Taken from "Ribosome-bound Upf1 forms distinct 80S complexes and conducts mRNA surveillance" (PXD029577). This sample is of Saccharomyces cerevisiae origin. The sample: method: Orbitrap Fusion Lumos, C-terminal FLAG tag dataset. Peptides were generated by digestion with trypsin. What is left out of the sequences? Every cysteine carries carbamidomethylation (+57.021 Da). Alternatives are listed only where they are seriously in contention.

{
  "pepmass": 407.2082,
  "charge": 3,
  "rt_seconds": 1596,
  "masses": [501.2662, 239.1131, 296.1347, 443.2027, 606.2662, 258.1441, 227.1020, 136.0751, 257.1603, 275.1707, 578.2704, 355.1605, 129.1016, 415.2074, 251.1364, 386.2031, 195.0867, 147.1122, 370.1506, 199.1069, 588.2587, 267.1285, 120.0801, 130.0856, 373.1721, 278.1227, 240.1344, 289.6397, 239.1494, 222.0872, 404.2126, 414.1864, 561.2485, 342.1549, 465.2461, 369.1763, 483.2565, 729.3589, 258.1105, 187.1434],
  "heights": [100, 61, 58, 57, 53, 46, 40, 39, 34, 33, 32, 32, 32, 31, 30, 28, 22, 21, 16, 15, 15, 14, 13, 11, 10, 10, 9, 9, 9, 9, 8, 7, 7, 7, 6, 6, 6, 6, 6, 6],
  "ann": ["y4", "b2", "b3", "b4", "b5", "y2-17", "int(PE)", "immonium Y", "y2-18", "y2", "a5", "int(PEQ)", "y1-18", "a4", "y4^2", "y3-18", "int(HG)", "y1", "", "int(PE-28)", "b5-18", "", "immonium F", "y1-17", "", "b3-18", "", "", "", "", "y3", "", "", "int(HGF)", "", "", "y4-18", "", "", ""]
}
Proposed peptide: THGFYIPEQK (firm, 99%)
Modified residues: none | Molecular formula: C57H82N14O16 | Matched intensity: 88% | Source protein: Cytoplasmic 60S subunit biogenesis factor REI1 (REI1, P38344) | Residues: 186-195 | Taxon: Saccharomyces cerevisiae | Residues whose order the peaks leave open: T1-H2